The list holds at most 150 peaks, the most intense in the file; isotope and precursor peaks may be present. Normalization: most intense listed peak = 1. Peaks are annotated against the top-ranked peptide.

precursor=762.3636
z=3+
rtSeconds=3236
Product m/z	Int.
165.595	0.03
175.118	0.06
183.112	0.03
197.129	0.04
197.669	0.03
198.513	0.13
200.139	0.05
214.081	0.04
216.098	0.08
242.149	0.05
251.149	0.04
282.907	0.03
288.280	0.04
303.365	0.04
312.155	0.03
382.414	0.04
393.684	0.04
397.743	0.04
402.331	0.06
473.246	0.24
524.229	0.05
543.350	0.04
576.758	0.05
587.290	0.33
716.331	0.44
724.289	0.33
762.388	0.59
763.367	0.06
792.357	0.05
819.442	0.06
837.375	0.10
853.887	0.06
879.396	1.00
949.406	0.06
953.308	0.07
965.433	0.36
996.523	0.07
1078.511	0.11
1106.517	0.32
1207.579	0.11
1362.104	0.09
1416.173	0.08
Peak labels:
175.12	y_1 +R
473.25	y_4 +PNS
587.29	y_5 +N
716.33	y_6 +E
879.40	y_7 +Y
1106.52	y_9 +NL
1207.58	y_10 +T
724.29	b_6
837.38	b_7 +L
965.43	b_8 +Q
1078.51	b_9 +L
200.14	a_2
216.10	internal TN
242.15	internal LQ
Match: LNHDDELQLTNLYENPNSR, firm
Modified residues: none; Molecular formula: C96H149N29O36; Precursor mass error: -1.3 ppm; Matched intensity: 64%; Order not shown by the fragments: L1-E6, N11-L12, P16-S18

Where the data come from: This sample is of Schistosoma mansoni origin. Sample details: material: esophageal fragment of adult worm; time: adult, 45 days after mouse infection. Cleaved with trypsin. Note that the instrument was Q Exactive HF.